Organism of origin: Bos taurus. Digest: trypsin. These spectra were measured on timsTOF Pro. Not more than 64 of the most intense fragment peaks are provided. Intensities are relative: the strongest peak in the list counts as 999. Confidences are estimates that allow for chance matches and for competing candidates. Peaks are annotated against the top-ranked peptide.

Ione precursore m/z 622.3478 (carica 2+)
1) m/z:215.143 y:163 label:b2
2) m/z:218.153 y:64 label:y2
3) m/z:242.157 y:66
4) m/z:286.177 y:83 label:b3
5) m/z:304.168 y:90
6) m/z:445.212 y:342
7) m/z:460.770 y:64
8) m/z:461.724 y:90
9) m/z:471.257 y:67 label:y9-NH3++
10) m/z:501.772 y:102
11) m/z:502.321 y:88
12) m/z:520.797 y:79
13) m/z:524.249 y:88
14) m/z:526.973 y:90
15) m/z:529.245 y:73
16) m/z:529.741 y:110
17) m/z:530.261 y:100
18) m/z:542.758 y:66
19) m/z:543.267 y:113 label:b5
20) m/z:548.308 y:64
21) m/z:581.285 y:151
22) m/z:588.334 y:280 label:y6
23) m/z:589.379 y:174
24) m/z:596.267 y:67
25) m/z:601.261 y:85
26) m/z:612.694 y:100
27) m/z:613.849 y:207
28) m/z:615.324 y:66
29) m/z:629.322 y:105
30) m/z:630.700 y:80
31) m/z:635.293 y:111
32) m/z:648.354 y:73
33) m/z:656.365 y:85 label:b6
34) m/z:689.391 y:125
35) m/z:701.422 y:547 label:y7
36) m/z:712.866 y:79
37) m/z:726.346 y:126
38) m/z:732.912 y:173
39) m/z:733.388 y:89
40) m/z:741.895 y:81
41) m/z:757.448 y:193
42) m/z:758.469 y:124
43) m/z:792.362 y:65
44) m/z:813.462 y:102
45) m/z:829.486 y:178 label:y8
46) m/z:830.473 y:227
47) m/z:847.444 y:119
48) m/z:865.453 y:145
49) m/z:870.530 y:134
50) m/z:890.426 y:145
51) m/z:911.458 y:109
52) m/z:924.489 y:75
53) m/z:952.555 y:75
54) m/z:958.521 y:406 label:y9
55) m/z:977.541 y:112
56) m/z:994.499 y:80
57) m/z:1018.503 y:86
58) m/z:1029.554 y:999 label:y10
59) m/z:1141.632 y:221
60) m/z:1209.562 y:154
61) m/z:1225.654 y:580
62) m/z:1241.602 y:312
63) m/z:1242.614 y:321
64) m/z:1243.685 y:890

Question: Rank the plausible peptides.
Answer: TLAEQLEAGIAK - 0.99